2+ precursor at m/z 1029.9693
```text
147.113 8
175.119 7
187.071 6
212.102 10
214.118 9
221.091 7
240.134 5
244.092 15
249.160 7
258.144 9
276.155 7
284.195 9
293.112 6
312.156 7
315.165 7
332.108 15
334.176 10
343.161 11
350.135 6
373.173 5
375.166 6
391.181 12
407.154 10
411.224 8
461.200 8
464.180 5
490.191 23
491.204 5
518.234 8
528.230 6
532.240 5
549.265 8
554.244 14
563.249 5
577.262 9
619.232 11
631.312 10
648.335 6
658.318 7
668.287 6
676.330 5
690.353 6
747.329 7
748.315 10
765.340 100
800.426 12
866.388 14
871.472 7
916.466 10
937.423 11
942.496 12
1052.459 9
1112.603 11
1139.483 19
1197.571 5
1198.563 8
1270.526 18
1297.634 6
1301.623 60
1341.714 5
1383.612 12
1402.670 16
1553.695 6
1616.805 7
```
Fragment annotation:
mz,ion
147.11,y1+
276.16,y2+
391.18,y3+
554.24,y4+
668.29,y5+
765.34,y6+
866.39,y7+
937.42,y8+
1052.46,y9+
1139.48,y10+
1270.53,y11+
1383.61,y12+
214.12,b3+
343.16,b4+
563.25,b6+
676.33,b7+
258.14,y2-H2O+
373.17,y3-H2O+
747.33,y6-H2O+
748.32,y6-NH3+
658.32,b7-H2O+
315.17,a4+
648.34,a7+
187.07,int(GE)
212.10,int(PN)
221.09,int(YG)
244.09,int(GGE)
284.20,int(GLL)
293.11,int(EY)
334.18,int(YGL)
350.14,int(GEY)
375.17,int(PNY)
407.15,int(GGEY)
490.19,int(PNYD)
619.23,int(PNYDE)
Ranked matches: {"VGGEYGLLMSDATPNYDEK": "near certain"}
Chemical formula: C89H135N21O33S; Matched intensity: 60%; Bonds covered: 15 of 18; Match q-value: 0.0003; Measured neutral mass: 2057.924 Da; Stretches of unproven order: V1-G3, Y5-G6

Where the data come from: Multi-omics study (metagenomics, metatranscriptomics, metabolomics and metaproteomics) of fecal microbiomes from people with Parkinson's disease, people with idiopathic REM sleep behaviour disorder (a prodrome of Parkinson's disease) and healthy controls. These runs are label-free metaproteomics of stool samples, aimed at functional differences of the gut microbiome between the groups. Sample conditions: organism: human gut metagenome; material: feces. Cleavage enzyme: trypsin. Mass spectrometer used: Q Exactive HF.